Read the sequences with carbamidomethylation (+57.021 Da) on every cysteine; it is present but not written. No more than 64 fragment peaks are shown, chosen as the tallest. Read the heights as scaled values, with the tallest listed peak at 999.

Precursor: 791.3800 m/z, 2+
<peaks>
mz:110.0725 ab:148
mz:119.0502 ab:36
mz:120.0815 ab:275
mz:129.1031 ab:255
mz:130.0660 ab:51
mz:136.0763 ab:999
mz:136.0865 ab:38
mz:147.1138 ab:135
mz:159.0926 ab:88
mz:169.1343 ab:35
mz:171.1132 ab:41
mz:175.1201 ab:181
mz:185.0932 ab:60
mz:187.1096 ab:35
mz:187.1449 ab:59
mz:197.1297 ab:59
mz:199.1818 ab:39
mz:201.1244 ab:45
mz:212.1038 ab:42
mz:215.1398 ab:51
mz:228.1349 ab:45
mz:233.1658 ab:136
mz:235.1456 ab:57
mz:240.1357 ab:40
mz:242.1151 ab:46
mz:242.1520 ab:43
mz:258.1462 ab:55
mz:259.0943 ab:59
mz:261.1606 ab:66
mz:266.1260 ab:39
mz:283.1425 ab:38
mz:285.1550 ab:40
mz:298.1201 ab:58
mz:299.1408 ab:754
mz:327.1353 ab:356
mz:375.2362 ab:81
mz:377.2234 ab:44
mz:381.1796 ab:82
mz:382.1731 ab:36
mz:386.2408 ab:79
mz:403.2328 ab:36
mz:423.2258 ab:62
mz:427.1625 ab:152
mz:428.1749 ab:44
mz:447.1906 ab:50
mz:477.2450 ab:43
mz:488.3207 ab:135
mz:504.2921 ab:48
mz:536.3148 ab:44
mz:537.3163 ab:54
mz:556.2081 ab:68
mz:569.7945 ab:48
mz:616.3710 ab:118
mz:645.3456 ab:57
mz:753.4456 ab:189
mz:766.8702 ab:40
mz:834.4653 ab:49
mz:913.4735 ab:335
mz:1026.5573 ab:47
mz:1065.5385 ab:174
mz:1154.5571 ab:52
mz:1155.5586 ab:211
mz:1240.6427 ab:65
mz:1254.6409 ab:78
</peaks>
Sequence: (pyro)-QWEELCHQLSLR
Confidence: 0.99
Modified residues: cyclisation to pyroglutamate on the N-terminus
Calculated mass: 1580.7406 Da
Mass error: +3.1 ppm
Intensity explained: 22%
Protein match: Nesprin-1 (SYNE1, Q8NF91)
Position in protein: 7760-7771
Neutral mass: 1580.745 Da
Fragment assignments:
175.12	y1
375.24	y3
488.32	y4
753.45	y6
377.22	y6^2
913.47	y7
1026.56	y8
298.12	b2
427.16	b3
556.21	b4
569.79	y9-NH3^2
110.07	imm(H)
159.09	imm(W)

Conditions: Sample source (organism): Homo sapiens. The sample: material: colon mucosa biopsy (sigmoid); clinical group: healthy control; method: nanoLC C18, Q Exactive Plus, positive DDA, label-free. The protein sample was treated with trypsin for digestion. The technique used to fragment the peptides was HCD.